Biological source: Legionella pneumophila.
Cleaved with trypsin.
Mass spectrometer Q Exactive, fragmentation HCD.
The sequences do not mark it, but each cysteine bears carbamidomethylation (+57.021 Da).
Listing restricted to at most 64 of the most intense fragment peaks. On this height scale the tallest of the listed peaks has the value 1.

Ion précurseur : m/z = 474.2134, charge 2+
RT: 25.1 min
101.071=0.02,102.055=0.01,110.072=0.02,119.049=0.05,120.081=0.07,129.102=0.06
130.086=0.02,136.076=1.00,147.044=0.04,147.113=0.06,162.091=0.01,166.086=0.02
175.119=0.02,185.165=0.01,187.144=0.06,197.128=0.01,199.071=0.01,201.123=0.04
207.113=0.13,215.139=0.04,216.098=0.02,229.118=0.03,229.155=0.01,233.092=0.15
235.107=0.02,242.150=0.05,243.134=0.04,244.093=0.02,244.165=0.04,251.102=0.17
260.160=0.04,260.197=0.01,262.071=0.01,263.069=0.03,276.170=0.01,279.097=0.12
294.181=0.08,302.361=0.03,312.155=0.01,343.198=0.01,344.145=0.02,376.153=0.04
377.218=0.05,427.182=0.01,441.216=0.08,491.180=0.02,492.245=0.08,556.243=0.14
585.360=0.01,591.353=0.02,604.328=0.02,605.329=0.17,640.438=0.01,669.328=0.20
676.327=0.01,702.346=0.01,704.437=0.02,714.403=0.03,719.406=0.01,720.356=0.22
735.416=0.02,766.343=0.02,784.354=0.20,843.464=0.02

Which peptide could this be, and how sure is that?
YDIDM[+15.9949]FK
Posterior probability: 99%
Competing matches: none

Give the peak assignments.
147.113 (y1), 294.181 (y2), 441.216 (y3), 556.243 (y4), 669.328 (y5), 784.354 (y6), 279.097 (b2), 129.102 (y1-H2O), 130.086 (y1-NH3), 276.170 (y2-H2O), 377.218 (y3-CH4SO), 492.245 (y4-CH4SO), 605.329 (y5-CH4SO), 720.356 (y6-CH4SO), 766.343 (y6-H2O), 251.102 (a2), 201.123 (int. DI-CO), 229.118 (int. DI), 263.069 (int. DM[+15.9949]), 344.145 (int. DID), 376.153 (int. IDM[+15.9949]), 491.180 (int. DIDM[+15.9949]), 120.081 (F immonium), 136.076 (Y immonium)

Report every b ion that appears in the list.
b2.

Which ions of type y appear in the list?
y1, y2, y3, y4, y5 and y6.

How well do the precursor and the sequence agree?
The deviation from the calculated m/z of 474.2126 is +1.7 ppm.